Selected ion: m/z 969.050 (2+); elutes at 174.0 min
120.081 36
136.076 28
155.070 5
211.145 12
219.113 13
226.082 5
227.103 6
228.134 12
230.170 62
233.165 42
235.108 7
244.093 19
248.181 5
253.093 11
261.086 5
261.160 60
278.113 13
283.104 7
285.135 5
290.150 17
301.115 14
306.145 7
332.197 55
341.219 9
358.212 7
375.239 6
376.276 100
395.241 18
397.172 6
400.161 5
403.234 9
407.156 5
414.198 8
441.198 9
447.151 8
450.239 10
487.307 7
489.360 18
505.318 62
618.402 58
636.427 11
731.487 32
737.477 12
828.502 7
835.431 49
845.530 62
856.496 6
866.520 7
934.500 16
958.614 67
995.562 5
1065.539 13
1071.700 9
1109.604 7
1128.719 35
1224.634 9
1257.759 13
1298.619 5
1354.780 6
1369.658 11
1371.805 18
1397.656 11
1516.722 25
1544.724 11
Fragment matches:
ion	m/z
y1 +K(tmt)	376.276
y2 +E	505.318
y3 +L	618.402
y4 +L	731.487
y5 +N	845.530
y6 +I	958.614
y7 +I	1071.700
y8 +G	1128.719
y9 +E	1257.759
y10 +N	1371.805
b2 +LF	261.160
b3 +A	332.197
b4 +A	403.234
y2-H2O	487.307
y5-NH3	828.502
y10-NH3	1354.780
a2	233.165
a4	375.239
internal FA	219.113
internal NE-H2O	226.082
internal IN	228.134
internal AY	235.108
internal NE	244.093
internal YN	278.113
internal NEG-H2O	283.104
internal FAA	290.150
internal NEG	301.115
internal AAY	306.145
internal IIN	341.219
internal YNE	407.156
internal NEGI	414.198
imm F	120.081
imm Y	136.076
whole tag	230.170
Sequences that fit:
* LFAAYNEGIINLLEK(tmt) - confident, 99%
Modified residues: a TMT 6/10/11-plex tag on K15; Calculated mass: 1936.0873 Da; Share of listed intensity explained: 73%; Cleavages seen: 13 of 14; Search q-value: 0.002; From protein: Phosphatidylinositol-binding clathrin assembly protein (PICALM, Q13492); Protein's organism: Homo sapiens; Residues the ladder does not order: L1-F2

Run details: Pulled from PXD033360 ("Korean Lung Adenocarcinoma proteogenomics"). The sample derives from Homo sapiens. Sample conditions: material: lung tissue; clinical group: never-smoker lung adenocarcinoma without EGFR or ALK alteration; extract: tryptic peptides, high-pH reversed-phase fraction, global proteome; fraction: 8. Peptides were generated by digestion with trypsin. Instrument: Q Exactive (fragmentation by HCD).